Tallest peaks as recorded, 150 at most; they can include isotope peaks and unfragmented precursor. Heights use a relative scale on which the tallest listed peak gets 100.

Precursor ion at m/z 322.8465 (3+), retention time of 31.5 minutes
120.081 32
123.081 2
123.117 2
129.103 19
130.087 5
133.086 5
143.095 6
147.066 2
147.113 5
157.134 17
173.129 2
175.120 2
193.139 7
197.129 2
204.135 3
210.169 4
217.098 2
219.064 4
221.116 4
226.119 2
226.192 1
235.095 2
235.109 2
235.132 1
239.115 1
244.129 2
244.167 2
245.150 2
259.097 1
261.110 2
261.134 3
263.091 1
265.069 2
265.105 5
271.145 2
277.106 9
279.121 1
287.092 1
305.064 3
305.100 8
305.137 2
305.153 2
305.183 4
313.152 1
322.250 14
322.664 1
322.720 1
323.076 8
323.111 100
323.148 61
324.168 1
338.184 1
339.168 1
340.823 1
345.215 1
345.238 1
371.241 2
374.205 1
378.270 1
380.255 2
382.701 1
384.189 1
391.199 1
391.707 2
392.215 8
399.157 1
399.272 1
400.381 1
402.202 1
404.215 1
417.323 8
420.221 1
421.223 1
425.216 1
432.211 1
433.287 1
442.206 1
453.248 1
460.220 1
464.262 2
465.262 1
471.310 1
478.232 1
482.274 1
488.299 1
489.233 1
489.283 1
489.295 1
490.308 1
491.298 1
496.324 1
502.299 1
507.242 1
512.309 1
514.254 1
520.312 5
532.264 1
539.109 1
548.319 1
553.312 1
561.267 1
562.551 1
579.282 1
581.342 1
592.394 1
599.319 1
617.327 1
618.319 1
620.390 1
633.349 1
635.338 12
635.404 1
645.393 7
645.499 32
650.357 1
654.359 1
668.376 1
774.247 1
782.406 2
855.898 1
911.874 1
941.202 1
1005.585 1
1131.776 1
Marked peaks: [(120.081, "immonium F"), (129.103, "y1-H2O"), (130.087, "y1-NH3"), (147.113, "y1"), (157.134, "a2"), (204.135, "y2"), (305.183, "y3"), (374.205, "y4-H2O"), (382.701, "y7-H2O 2+"), (391.199, "internal FDK"), (391.707, "y7 2+"), (392.215, "y4"), (402.202, "b8-NH3 2+"), (432.211, "internal DKST"), (478.232, "internal FDKS"), (502.299, "y5-H2O"), (520.312, "y5"), (617.327, "y6-H2O"), (635.338, "y6"), (782.406, "y7")]
First choice: AIFDKSTGK
Confidence in the match: 0.99
PTMs: none
Molecular formula: C43H71N11O14
Theoretical neutral mass: 965.5182 Da
Backbone bonds with an ion: 7 of 8
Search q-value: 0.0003
Protein match: Cytochrome b-245 chaperone 1 (CYBC1, Q9BQA9)
Protein positions: 69-77
Protein's organism: Homo sapiens
Precursor neutral mass: 965.518 Da
Residues the ladder does not order: A1-I2

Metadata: organism=Homo sapiens. Sample details: material: lung tumor tissue; clinical group: non-small cell lung carcinoma; extract: MHC class I immunoprecipitation (W6/32), eluted peptides. Protease: none. The measurements were made on orbitrap.